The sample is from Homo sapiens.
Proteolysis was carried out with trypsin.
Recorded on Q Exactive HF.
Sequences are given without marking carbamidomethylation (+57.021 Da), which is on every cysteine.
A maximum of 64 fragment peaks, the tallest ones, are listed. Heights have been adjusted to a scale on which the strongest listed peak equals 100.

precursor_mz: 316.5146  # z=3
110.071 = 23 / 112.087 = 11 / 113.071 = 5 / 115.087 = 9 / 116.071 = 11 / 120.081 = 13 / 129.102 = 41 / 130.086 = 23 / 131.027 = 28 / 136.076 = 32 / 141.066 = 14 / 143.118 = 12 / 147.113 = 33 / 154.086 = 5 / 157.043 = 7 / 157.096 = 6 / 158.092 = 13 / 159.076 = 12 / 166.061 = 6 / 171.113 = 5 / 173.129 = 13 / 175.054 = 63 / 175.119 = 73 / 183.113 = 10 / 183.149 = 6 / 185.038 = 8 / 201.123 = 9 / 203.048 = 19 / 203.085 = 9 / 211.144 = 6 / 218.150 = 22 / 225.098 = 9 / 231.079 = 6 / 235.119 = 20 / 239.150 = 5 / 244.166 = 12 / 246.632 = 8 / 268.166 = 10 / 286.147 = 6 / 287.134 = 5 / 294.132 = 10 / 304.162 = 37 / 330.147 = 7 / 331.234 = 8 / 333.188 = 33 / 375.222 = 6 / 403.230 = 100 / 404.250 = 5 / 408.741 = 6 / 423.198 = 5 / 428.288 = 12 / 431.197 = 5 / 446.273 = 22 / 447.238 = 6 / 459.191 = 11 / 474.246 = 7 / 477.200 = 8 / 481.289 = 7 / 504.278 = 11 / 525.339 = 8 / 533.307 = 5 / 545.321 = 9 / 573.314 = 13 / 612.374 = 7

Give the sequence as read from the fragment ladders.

With m/z 316.5146 and charge 3+, the precursor has a neutral mass of 946.522 Da.

The y-ion series, read from the C-terminus, with a start of 19.018 (water plus a proton):
y1 147.113: +128.095 = K
y2 218.150: +71.037 = A
y3 331.234: +113.084 = L/I
y4 428.288: +97.054 = P
y5 525.339: +97.051 = P
y6 612.374: +87.035 = S
Step from the final y ion to the whole peptide (MH+): 335.16 = a gap that this step does not resolve

Partial sequence: [gap 335.16]SPPLAK. I and L are not distinguished.

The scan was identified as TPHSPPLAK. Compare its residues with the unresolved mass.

Gap 335.16 -> TPH (335.159)
Whole peptide: calculated 946.524 Da, measured 946.522.

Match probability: 99%
Fragment assignments: immonium H (110.071); y(1)-H2O (129.102); y(1)-NH3 (130.086); y(1) (147.113); a(2) (171.113); y(2)-NH3 (201.123); y(2) (218.150); y(3) (331.234); y(7)^2+ (375.222); b(4) (423.198); y(4) (428.288); y(5) (525.339); y(6) (612.374)